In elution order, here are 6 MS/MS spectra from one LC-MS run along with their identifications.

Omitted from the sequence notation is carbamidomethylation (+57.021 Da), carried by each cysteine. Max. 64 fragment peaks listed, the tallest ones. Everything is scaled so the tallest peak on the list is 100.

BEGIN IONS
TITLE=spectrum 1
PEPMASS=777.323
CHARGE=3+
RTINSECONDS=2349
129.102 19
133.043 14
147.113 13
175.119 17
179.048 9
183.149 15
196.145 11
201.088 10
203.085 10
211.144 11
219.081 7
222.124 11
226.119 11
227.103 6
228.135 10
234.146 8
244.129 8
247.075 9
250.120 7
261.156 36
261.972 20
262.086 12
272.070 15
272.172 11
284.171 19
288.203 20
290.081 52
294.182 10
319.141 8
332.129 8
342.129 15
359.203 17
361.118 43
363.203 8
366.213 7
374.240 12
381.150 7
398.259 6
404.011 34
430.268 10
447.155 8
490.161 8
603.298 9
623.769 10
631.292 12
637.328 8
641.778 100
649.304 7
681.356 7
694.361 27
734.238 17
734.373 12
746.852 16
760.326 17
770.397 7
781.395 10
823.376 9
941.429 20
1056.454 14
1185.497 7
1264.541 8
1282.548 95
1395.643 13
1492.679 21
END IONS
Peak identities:
133.043: immonium C(cam)
175.119: y1
183.149: int(PL-CO)
201.088: int(AE)
203.085: int(MA)
211.144: int(PL)
227.103: int(PE)
262.086: a2
272.070: b2-H2O
272.172: y2
290.081: b2
332.129: int(MAE)
342.129: int(PED)
359.203: y3
361.118: b3
490.161: b4
641.778: y11++
694.361: y6
746.852: y13++
781.395: y7
941.429: y8
1056.454: y9
1185.497: y10
1264.541: y11-H2O
1282.548: y11
1395.643: y12
1492.679: y13
Peptide matches:
* (+43.01)-DMAECSTPLPEDCSPTHSPR, high, 99%

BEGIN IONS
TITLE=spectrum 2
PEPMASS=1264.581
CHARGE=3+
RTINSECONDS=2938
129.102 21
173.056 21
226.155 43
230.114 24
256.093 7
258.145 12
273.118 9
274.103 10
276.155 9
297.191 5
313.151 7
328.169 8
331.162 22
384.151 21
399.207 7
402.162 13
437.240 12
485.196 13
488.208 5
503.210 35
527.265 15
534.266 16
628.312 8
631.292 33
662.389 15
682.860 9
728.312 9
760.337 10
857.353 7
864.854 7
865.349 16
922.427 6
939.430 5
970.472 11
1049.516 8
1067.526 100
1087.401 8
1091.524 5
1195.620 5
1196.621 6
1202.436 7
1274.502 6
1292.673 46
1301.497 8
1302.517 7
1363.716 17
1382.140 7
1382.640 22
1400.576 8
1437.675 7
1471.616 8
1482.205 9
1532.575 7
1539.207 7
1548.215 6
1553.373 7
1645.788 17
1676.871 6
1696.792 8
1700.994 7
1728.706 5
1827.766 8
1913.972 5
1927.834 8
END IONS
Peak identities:
129.102: y1-H2O
173.056: b1
226.155: int(PK)
230.114: int(TQ)
256.093: b2-H2O
258.145: y2-H2O
274.103: b2
276.155: y2
297.191: int(APK)
313.151: int(TQT-H2O)
328.169: int(PVM)
331.162: int(TQT)
384.151: b3-H2O
399.207: int(PVMA)
402.162: b3
437.240: int(PPIE)
485.196: b4-H2O
503.210: b4
527.265: int(PVMAQ)
534.266: y9++
631.292: y5
662.389: int(PKPPIE)
728.312: int(PKEDEE)
760.337: y6
970.472: y8
1049.516: y9-H2O
1067.526: y9
1195.620: y10
1196.621: y10 13C
1292.673: y11
1363.716: y12
1382.140: y24++
1382.640: y24++ 13C
1676.871: y15
Peptide matches:
* (+43.01)-ETQTPVMAQPKEDEEEDDDVVAPKPPIEPEEEK, fairly high, 90%

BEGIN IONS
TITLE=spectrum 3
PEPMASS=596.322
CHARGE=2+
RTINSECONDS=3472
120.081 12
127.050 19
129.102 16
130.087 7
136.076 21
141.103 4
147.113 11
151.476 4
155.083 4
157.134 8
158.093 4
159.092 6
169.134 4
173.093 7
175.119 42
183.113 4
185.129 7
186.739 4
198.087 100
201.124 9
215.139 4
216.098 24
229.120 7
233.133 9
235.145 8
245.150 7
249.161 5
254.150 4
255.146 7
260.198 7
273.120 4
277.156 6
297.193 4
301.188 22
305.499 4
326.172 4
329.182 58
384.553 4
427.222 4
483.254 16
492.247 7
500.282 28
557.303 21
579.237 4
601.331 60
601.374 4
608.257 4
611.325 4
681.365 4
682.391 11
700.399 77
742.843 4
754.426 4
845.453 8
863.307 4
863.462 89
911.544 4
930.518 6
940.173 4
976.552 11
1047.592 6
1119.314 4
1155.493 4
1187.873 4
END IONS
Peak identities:
136.076: immonium Y
157.134: int(AL-CO)
158.093: y1-NH3
175.119: y1
183.113: int(VT-H2O)
185.129: int(AL)
198.087: b2-H2O
201.124: int(VT)
216.098: b2
229.120: int(LD)
249.161: int(LY-CO)
273.120: y2-NH3
277.156: int(LY)
301.188: a3
326.172: int(PLD)
329.182: b3
427.222: int(TPLD)
483.254: y4-NH3
492.247: b4
500.282: y4
601.331: y5
682.391: y6-H2O
700.399: y6
845.453: y7-H2O
863.462: y7
976.552: y8
1047.592: y9
Peptide matches:
* (+43.01)-TALYVTPLDR, high, 99%

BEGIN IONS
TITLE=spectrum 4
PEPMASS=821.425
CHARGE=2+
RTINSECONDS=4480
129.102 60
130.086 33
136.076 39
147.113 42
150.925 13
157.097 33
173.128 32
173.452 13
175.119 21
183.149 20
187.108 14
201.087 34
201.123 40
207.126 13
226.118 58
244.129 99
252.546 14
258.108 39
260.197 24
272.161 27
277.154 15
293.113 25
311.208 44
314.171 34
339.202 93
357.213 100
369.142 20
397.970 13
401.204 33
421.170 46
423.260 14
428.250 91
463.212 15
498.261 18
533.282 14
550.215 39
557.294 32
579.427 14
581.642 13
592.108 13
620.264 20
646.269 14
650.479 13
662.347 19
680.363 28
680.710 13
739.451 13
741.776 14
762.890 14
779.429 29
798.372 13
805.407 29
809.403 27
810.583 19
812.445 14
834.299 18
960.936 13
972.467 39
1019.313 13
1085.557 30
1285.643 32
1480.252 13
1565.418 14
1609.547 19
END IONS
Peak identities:
129.102: a1
130.086: y1-NH3
136.076: immonium Y
147.113: y1
157.097: b1
173.128: int(SL-CO)
201.087: int(AE)
201.123: int(SL)
226.118: b2-H2O
244.129: b2
258.108: int(EQ)
260.197: y2
272.161: int(SLA)
277.154: int(IY)
293.113: int(YE)
314.171: int(LAE)
339.202: b3-H2O
357.213: b3
401.204: int(SLAE)
421.170: int(YEQ)
423.260: y3
428.250: b4
550.215: int(YEQE)
557.294: b5
662.347: y5-H2O
680.363: y5
809.403: y6
972.467: y7
1085.557: y8
Peptide matches:
* (+43.01)-LSLAEIYEQEYIK, high, 99%

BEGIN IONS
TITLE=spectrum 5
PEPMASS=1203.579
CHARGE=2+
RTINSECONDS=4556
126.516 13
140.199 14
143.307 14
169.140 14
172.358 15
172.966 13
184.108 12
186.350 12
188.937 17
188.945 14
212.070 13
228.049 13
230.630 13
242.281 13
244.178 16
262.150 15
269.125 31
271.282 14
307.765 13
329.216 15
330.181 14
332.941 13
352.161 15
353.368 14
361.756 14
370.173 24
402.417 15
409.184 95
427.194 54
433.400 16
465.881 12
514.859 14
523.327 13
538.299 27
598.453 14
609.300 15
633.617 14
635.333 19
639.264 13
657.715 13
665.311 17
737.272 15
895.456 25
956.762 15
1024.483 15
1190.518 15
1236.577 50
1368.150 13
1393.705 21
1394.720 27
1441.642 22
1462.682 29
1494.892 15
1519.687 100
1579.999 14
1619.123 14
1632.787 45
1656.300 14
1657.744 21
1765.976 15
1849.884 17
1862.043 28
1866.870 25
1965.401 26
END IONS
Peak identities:
262.150: y2
269.125: b2
352.161: b3-H2O
370.173: b3
409.184: b4-H2O
427.194: b4
538.299: y4
609.300: b6-H2O
895.456: y7
1236.577: y10
1462.682: y12
1519.687: y13
1632.787: y14
1849.884: y16-NH3
1866.870: y16
Peptide matches:
* (+43.01)-PQTGLSFLGPEPEDLEDLYSR, high, 99%

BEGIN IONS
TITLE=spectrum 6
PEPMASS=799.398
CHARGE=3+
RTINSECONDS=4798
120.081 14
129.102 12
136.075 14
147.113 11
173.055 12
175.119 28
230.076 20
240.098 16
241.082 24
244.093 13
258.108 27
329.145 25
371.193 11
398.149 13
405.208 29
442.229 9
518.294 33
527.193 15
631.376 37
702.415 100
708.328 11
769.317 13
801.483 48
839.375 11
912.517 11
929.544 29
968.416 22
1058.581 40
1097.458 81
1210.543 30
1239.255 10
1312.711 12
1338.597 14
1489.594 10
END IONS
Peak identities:
175.119: y1
230.076: b2
240.098: int(QE-H2O)
258.108: int(QE)
329.145: b3
371.193: int(ELQ)
398.149: int(EHM)
405.208: y3
442.229: b4
518.294: y4
527.193: int(EHME)
631.376: y5
702.415: y6
708.328: b6
801.483: y7
839.375: b7
912.517: y8-NH3
929.544: y8
968.416: b8
1058.581: y9
1097.458: b9
1210.543: b10
1338.597: b11
Peptide matches:
* (+43.01)-N(+0.98)AVLEHMEELQEQVALLTER, high, 99%

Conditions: The analysed material came from Homo sapiens. Recorded for this sample: clinical group: histologically normal; time: adult; material: CD4+ T cells; extract: basic reversed-phase peptide fractionation; method: basic reversed-phase fractionation, LTQ Orbitrap Elite; fraction: 09. Proteins were digested with trypsin. Ions fragmented via HCD.